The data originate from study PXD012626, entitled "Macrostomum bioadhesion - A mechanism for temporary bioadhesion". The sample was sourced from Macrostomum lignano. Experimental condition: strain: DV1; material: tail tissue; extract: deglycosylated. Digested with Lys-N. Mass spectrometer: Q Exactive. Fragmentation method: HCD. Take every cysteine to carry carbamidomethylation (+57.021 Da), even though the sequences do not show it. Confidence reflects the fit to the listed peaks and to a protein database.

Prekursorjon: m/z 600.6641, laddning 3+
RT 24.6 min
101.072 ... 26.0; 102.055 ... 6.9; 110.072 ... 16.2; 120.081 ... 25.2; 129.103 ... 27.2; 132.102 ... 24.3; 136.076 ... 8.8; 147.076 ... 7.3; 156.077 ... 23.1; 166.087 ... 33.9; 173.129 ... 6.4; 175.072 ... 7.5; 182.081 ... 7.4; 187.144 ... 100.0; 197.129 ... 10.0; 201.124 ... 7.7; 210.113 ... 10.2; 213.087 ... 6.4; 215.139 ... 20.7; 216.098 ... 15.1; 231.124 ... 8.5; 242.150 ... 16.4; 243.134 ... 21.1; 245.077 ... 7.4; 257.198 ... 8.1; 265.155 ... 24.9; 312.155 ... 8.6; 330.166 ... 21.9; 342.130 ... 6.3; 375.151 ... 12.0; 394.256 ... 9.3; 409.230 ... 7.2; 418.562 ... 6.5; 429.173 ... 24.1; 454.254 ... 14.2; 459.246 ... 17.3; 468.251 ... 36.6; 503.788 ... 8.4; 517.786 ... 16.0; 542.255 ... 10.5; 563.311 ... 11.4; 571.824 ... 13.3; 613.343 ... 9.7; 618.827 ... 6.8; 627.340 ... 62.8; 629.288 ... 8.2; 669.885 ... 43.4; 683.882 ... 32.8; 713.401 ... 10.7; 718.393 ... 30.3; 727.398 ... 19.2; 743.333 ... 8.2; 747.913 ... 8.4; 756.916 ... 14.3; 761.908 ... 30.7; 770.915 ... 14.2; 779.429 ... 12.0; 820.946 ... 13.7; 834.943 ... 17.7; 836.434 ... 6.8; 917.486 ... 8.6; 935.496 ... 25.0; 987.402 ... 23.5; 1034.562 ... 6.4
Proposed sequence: KRAALERENGQLSSQL
Match confidence: strong
Modified residues: none
Chemical formula: C74H130N26O26
Theoretical neutral mass: 1798.9650 Da
Error: +3.1 ppm
Backbone bonds with an ion: 6 of 15
Order not shown by the fragments: K1-G10
Fragment annotation:
ion	m/z
y1	132.10
b10 2+	563.31
b11 2+	627.34
b12 2+	683.88
b13 2+	727.40
b14 2+	770.92
b15 2+	834.94
y2-H2O	242.15
y2-NH3	243.13
y3-NH3	330.17
b11-NH3 2+	618.83
b13-H2O 2+	718.39
b14-H2O 2+	761.91
int. ENGQ	429.17
imm Q	101.07
imm E	102.06